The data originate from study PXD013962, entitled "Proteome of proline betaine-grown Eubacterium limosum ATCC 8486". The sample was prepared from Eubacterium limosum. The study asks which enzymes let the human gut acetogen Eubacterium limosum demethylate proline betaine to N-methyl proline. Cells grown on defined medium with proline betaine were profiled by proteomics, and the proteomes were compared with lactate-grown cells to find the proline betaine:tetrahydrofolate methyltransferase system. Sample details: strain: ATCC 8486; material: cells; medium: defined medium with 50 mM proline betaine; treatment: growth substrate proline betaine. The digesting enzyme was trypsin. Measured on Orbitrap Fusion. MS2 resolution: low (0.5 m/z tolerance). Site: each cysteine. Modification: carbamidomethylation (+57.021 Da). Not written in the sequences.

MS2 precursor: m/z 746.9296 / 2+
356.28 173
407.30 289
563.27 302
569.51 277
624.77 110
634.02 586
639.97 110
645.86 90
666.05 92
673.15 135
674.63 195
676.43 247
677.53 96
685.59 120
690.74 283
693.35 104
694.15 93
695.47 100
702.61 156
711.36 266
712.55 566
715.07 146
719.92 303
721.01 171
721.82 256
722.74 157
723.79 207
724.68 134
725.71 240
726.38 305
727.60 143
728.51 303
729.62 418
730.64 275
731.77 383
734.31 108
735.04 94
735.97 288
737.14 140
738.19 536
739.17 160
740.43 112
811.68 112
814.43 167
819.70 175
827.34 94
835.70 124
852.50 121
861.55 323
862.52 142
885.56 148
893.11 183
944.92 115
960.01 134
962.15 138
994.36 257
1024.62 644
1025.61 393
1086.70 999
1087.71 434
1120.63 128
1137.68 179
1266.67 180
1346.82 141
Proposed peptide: LLEIYNALRPYK
Posterior probability: 0.99
Modified residues: none
Calculated monoisotopic mass: 1491.8449 Da
Precursor error: -0.2 ppm
Explained intensity: 44%
Bond coverage: 8 of 11
From protein: Diol dehydratase small subunit (pduE, A0AAC9QT38)
Residues: 115-126
Organism: Eubacterium limosum
Stretches of unproven order: N6-A7, P10-Y11
Assignments:
407.30  y3
563.27  y4
676.43  y5
861.55  y7
1024.62  y8
1137.68  y9
569.51  y9++
1266.67  y10
634.02  y10++
356.28  b3
1086.70  b9
1346.82  b11
1120.63  y9-NH3
728.51  b6-H2O
738.19  precursor-H2O++
677.53  y5 isotope
862.52  y7 isotope
1025.61  y8 isotope
1087.71  b9 isotope